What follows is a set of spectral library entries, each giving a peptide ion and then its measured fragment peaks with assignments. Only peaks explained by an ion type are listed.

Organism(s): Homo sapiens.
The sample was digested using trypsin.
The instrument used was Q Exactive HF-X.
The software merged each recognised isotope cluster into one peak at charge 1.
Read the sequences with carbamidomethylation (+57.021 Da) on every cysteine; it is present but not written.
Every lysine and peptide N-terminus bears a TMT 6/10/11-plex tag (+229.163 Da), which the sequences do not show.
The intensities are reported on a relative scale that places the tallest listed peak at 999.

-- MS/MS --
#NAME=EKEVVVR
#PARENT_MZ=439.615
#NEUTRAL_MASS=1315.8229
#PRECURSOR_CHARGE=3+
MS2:
112.087 | 50 [imm(R-17)]
158.093 | 93 [y1-17]
175.119 | 875 [y1]
230.170 | 421 [whole tag]
472.324 | 35 [y4]
817.519 | 40 [a3]
845.513 | 200 [b3]
916.587 | 60 [a4]
944.582 | 237 [b4]
958.623 | 54 [y6]
1015.655 | 64 [a5]
1043.651 | 185 [b5]
1316.830 | 999 [precursor]
Reliability: probable, 95%

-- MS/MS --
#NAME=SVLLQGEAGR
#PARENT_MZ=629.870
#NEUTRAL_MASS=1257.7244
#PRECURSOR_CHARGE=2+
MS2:
101.071 | 34 [imm(Q)]
102.055 | 102 [imm(E)]
112.087 | 66 [imm(R-17)]
158.092 | 115 [y1-17]
175.119 | 343 [y1]
215.114 | 55 [y2-17]
230.170 | 355 [whole tag]
286.151 | 43 [y3-17]
303.178 | 131 [y3]
317.202 | 109 [b1]
388.275 | 43 [a2]
416.271 | 117 [b2]
489.242 | 34 [y5]
529.355 | 191 [b3]
617.300 | 36 [y6]
642.439 | 113 [b4]
730.384 | 55 [y7]
770.498 | 45 [b5]
827.519 | 40 [b6]
843.468 | 63 [y8]
942.538 | 37 [y9]
956.562 | 65 [b7]
1258.731 | 999 [precursor]
Reliability: confident, 99%

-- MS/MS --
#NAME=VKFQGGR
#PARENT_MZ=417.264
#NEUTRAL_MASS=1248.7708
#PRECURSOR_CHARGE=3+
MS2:
112.087 | 71 [imm(R-17)]
120.081 | 73 [imm(F)]
158.092 | 121 [y1-17]
175.119 | 195 [y1]
230.170 | 692 [whole tag]
289.162 | 45 [y3]
301.243 | 48 [a1]
329.238 | 50 [b1]
564.288 | 54 [y5]
686.495 | 89 [b2]
805.569 | 76 [a3]
921.546 | 110 [y6]
933.627 | 61 [a4]
961.622 | 92 [b4]
1018.646 | 56 [b5]
1075.664 | 46 [b6]
1249.777 | 999 [precursor]
Reliability: probable, 95%

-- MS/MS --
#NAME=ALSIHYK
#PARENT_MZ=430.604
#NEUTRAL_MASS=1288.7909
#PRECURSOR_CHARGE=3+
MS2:
110.071 | 693 [imm(H)]
230.170 | 999 [whole tag]
376.276 | 587 [y1]
414.291 | 53 [b2]
501.323 | 201 [b3]
539.339 | 173 [y2]
614.408 | 62 [b4]
676.398 | 54 [y3]
Reliability: probable, 90%
Alternatives: LASIHYK - unlikely, 5%

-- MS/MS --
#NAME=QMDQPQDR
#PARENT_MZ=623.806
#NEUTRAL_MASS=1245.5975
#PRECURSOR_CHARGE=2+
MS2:
112.087 | 55 [imm(R-17)]
158.092 | 57 [y1-17]
175.119 | 473 [y1]
230.170 | 200 [whole tag]
330.234 | 54 [a1]
341.146 | 60 [internal-DQP]
358.229 | 131 [b1]
489.269 | 52 [b2]
498.231 | 72 [y4-17]
515.257 | 85 [y4]
604.296 | 490 [b3]
626.288 | 90 [y5-17]
643.316 | 395 [y5]
732.355 | 246 [b4]
889.384 | 55 [y7]
1072.495 | 59 [b7]
1246.605 | 999 [precursor]
Reliability: confident, 98%